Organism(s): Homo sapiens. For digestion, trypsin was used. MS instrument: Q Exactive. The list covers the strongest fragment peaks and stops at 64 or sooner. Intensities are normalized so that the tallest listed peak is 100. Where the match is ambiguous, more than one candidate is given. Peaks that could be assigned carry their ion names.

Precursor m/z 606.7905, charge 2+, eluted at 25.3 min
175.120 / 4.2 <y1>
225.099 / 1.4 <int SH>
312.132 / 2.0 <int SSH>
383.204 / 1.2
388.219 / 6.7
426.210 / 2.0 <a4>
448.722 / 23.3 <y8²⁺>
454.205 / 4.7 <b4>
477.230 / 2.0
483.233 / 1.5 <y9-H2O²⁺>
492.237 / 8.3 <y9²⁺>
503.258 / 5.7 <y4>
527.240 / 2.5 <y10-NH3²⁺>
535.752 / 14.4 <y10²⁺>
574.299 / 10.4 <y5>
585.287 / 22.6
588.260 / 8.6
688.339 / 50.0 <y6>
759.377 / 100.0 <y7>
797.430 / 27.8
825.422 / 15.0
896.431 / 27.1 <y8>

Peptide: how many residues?
A total of 11 residues.

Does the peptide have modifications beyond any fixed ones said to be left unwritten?
Yes, it bears carbamylation on the N-terminus.

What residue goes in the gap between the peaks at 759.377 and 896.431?
Subtraction gives 137.054, which matches the residue mass of histidine (H) (137.059).

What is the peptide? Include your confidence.
[Carbamyl]-VSSHANAAQER, 90%

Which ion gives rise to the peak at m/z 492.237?
m/z 492.237 corresponds to y9²⁺, i.e. the last 9 residues (SHANAAQER), charge 2+.

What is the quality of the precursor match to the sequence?
A theoretical m/z of 606.7894 puts the error at +1.8 ppm.

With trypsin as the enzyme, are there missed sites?
None were missed.

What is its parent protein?
Caveolae-associated protein 3 (CAVIN3, Q969G5), residues 88 to 98.